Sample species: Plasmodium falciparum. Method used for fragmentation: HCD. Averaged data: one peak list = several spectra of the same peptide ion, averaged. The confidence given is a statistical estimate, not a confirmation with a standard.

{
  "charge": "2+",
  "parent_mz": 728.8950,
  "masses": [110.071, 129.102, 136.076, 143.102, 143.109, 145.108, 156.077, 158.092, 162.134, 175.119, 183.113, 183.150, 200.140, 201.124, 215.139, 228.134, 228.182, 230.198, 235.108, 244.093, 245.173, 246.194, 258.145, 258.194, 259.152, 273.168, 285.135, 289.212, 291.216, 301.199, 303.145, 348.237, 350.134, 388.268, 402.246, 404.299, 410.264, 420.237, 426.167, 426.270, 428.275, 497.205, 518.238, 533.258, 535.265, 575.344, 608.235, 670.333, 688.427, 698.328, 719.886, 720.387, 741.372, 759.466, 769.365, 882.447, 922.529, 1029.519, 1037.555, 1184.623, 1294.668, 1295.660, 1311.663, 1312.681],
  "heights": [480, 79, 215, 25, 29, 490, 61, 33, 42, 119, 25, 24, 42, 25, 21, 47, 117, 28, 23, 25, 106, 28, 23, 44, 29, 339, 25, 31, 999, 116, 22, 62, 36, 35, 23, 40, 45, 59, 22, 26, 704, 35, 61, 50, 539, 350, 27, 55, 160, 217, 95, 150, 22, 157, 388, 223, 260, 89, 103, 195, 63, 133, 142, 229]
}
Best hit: [+144.1021]-QFDYALFHK[+144.1021] (confidence 99%)
Mods: an iTRAQ 4-plex tag on the N-terminus and an iTRAQ 4-plex tag on K9 | Chemical formula: C65[13C]6H101N15[15N]2O16 | Explained intensity: 78%
Identified fragments: immonium H = 110.07, immonium Y = 136.08, whole tag = 145.11, internal YA = 235.11, a1 = 245.17, b1 = 273.17, internal FH = 285.14, y1 = 291.22, internal DYA = 350.13, y2-H2O = 410.26, b2 = 420.24, internal FDY = 426.17, y2 = 428.28, internal FDYA = 497.21, b3-NH3 = 518.24, b3 = 535.27, y3 = 575.34, a4 = 670.33, y4 = 688.43, b4 = 698.33, parent-H2O^2 = 719.89, parent-NH3^2 = 720.39, a5 = 741.37, y5 = 759.47, b5 = 769.37, b6 = 882.45, y6 = 922.53, b7 = 1029.52, y7 = 1037.56, y8 = 1184.62